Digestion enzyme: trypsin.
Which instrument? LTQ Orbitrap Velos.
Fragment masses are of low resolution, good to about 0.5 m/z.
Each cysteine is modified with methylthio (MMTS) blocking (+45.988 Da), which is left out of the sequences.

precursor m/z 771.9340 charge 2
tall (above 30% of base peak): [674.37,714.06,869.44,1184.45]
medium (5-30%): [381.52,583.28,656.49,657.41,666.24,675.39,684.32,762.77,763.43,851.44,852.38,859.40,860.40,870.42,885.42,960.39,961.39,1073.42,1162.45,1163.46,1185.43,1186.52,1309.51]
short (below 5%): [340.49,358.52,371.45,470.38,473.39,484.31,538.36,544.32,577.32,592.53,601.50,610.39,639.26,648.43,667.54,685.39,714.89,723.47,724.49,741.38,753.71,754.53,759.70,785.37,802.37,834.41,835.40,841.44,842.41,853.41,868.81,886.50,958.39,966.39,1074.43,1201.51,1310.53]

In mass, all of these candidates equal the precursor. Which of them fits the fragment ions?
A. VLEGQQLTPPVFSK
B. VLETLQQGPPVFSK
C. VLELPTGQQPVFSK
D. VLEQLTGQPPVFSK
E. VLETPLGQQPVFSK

VLEQLTGQPPVFSK, candidate D.

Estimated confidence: very high
Peak annotations:
y5: 577.32
b5: 583.28
b6-H2O: 666.24
y6: 674.37
y6 13C: 675.39
b6: 684.32
b6 13C: 685.39
b7-H2O: 723.47
b7-H2O 13C: 724.49
b7: 741.38
p-H2O(2+): 762.77
y7-NH3: 785.37
y7: 802.37
b8-H2O: 851.44
b8-NH3: 852.38
b8-NH3 13C: 853.41
y8: 859.40
y8 13C: 860.40
b8: 869.44
b8 13C: 870.42
y9: 960.39
y9 13C: 961.39
b9: 966.39
y10: 1073.42
y10 13C: 1074.43
b11: 1162.45
b11 13C: 1163.46
y11: 1201.51